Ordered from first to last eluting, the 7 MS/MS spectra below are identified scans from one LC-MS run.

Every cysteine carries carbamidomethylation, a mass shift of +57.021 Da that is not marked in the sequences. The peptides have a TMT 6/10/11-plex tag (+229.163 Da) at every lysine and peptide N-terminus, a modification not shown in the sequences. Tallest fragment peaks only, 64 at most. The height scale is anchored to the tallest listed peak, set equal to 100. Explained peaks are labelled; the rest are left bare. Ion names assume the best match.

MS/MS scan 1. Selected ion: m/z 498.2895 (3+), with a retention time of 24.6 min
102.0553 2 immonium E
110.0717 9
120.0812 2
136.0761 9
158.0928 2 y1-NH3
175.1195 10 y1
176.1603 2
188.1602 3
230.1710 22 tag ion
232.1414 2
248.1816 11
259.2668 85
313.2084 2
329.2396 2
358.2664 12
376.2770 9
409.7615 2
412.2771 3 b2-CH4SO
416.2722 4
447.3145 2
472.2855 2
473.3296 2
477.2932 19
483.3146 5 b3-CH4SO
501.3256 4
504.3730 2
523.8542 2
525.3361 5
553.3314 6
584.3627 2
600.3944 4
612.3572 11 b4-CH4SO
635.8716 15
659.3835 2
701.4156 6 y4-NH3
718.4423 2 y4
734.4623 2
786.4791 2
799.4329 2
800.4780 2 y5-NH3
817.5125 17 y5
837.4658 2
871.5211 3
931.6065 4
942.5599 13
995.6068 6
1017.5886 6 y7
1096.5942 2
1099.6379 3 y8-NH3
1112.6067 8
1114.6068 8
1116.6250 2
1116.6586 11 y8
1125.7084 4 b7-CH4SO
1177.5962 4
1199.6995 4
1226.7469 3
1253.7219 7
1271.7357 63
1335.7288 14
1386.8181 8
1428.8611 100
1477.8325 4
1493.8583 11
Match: M(+15.99)VAEVGKER (confidence 90%)
PTMs: oxidation on M1
Error: -1.2 ppm
Matched intensity: 17%
Bond coverage: 5 of 8
Measured neutral mass: 1491.847 Da

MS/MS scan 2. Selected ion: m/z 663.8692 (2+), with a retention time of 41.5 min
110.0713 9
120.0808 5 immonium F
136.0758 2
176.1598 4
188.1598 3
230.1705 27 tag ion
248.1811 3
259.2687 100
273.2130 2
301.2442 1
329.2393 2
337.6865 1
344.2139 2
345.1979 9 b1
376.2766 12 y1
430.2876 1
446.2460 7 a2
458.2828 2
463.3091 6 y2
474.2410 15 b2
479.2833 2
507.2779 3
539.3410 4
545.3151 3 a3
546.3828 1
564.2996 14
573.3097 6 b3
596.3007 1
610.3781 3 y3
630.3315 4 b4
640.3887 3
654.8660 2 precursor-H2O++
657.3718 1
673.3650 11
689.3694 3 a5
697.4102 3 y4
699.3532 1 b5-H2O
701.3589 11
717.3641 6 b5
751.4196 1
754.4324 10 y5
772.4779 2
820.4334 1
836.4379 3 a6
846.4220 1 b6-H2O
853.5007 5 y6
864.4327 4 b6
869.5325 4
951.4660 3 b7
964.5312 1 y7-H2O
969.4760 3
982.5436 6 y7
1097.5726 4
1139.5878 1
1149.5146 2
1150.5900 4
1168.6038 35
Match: DEVGSFSK (confidence 99%)
PTMs: only the fixed ones
Error: +0.4 ppm
Matched intensity: 38%
Bond coverage: 7 of 7
Measured neutral mass: 1325.724 Da
Apparently also in the isolation window: NYGHFEGDAQTYK, 3+, precursor 663.33. Ions: b2 507.2779, y2 539.3410, b3 564.2996, y3 640.3887, b4 701.3589, b8 1149.5146

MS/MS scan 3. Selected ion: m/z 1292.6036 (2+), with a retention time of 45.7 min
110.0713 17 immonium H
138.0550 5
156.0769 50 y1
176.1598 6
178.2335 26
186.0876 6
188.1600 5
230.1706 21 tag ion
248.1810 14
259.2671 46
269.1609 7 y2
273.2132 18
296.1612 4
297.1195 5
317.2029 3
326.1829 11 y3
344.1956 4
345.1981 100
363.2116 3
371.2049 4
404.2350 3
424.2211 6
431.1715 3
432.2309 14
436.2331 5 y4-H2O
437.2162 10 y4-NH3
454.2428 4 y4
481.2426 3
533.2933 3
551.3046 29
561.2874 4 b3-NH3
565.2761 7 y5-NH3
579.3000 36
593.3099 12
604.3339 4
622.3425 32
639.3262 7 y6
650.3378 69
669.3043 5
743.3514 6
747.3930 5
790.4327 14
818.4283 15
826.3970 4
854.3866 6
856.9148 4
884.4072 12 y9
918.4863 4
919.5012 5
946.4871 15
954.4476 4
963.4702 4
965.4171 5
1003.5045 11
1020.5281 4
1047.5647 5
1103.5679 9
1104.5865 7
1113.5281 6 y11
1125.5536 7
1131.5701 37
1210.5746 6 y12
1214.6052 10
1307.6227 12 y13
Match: NSFAPAQGQM(+15.99)PPTQGGMGQQGLH (confidence 90%)
PTMs: oxidation on M10
Error: -9.1 ppm
Matched intensity: 22%
Bond coverage: 9 of 22
Measured neutral mass: 2583.193 Da

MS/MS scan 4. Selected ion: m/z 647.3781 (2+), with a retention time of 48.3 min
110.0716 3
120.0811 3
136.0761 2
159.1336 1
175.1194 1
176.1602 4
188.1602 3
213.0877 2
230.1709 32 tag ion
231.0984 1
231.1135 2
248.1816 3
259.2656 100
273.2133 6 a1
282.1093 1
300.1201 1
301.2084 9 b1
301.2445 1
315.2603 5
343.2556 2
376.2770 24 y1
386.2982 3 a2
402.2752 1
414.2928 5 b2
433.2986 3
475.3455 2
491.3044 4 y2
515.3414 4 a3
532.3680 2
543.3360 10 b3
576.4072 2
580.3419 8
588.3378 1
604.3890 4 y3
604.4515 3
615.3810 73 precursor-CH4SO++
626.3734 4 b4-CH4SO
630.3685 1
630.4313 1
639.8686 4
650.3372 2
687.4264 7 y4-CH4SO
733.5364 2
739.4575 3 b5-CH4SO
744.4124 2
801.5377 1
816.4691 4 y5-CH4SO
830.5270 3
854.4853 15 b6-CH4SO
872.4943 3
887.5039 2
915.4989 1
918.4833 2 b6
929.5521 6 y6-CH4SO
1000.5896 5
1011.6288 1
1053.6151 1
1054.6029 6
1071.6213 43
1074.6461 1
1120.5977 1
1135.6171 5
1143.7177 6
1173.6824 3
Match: ALEM(+15.99)LDK (confidence 90%)
PTMs: oxidation on M4
Error: +0.1 ppm
Matched intensity: 46%
Bond coverage: 6 of 6
Measured neutral mass: 1292.742 Da

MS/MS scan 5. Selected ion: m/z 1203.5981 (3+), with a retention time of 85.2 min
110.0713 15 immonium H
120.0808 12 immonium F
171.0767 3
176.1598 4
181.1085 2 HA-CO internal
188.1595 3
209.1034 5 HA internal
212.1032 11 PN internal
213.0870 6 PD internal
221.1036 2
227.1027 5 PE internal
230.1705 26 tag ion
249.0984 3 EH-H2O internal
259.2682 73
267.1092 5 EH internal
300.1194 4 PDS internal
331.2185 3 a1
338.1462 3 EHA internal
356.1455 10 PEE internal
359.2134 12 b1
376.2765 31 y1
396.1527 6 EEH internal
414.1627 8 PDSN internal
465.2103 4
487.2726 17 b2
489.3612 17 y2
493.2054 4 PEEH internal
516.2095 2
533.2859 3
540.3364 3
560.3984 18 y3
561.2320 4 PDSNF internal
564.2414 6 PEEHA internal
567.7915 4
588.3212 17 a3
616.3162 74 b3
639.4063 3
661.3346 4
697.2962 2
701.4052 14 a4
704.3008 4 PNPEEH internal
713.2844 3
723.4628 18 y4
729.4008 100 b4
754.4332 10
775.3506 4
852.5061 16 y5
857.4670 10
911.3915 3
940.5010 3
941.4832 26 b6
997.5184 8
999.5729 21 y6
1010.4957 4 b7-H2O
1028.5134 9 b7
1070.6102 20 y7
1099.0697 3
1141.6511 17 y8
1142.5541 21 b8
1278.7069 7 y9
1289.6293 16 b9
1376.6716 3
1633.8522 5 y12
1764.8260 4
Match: EQELPDSNFSTVTSPNPEEHAAFEYAIK (confidence 99%)
PTMs: only the fixed ones
Error: +0.0 ppm
Matched intensity: 79%
Bond coverage: 18 of 27
Measured neutral mass: 3607.772 Da

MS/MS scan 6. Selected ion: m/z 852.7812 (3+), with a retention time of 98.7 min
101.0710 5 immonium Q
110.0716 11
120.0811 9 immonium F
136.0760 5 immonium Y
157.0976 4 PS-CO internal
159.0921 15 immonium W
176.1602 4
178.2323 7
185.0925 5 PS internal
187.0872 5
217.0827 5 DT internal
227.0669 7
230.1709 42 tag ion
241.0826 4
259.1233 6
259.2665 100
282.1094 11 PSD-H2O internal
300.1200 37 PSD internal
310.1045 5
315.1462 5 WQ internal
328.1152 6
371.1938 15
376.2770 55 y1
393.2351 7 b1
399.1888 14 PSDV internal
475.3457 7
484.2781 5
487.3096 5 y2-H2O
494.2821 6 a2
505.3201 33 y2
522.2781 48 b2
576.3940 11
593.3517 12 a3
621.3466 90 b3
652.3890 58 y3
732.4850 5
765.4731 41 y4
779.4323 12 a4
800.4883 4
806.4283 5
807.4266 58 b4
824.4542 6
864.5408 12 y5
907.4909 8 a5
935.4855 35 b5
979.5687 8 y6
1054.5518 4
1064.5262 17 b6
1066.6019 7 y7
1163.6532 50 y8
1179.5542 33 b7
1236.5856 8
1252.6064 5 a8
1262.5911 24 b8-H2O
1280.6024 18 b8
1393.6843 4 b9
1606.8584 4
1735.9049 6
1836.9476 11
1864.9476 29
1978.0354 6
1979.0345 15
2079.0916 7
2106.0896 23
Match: YEVWQEDTLPSDVLFEK (confidence 99%)
PTMs: only the fixed ones
Error: +0.6 ppm
Matched intensity: 71%
Bond coverage: 16 of 16
Measured neutral mass: 2555.322 Da

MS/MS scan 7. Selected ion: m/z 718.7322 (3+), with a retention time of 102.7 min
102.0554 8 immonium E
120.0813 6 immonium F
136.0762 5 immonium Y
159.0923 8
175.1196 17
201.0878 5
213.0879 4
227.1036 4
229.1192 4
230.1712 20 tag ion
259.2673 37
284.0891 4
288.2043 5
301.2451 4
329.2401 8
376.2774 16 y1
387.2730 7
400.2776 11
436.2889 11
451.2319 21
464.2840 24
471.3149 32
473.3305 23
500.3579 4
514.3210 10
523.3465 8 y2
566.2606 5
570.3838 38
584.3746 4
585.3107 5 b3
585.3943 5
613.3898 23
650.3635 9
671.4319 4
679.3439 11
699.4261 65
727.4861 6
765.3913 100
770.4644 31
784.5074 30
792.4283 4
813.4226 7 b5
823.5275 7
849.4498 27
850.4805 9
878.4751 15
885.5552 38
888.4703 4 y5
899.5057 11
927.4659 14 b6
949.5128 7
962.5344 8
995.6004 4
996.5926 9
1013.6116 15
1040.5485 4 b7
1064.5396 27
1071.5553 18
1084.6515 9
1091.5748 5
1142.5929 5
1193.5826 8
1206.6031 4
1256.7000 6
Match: EPELDNLLLDSYFK (confidence 90%)
PTMs: only the fixed ones
Error: +4.0 ppm
Matched intensity: 11%
Bond coverage: 7 of 13
Measured neutral mass: 2153.175 Da
Apparently also in the isolation window: VAAVEAEGDAQTGINIVLR, 3+, precursor 719.07. Ions: y1 175.1196, y2 288.2043, y3 387.2730, b2 400.2776, b3 471.3149, y4 500.3579, b4 570.3838, b5 699.4261, y6 727.4861, b6 770.4644, y7 784.5074, y8 885.5552, b7 899.5057, y9 1013.6116, b9 1071.5553, y10 1084.6515, b10 1142.5929, y12 1256.7000

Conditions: The sample under study is from Bacillus subtilis PY79. The study asks how metabolic differentiation during sporulation, which depends on the mdfA (yjbA) gene, affects the proteome of mature Bacillus subtilis spores. Wild-type and mdfA deletion spores were labelled with two TMT10plex tags (129C and 130N), combined, and split into eight high-pH reversed-phase fractions. Spores lysed in 8 M urea, reduced with TCEP, alkylated with chloroacetamide, digested with LysC and trypsin, C18 desalted, TMT10plex labelled, high-pH reversed-phase fractionated into 8 fractions; nano-UPLC C18 with Orbitrap Fusion Lumos HCD data-dependent acquisition. Protease: trypsin.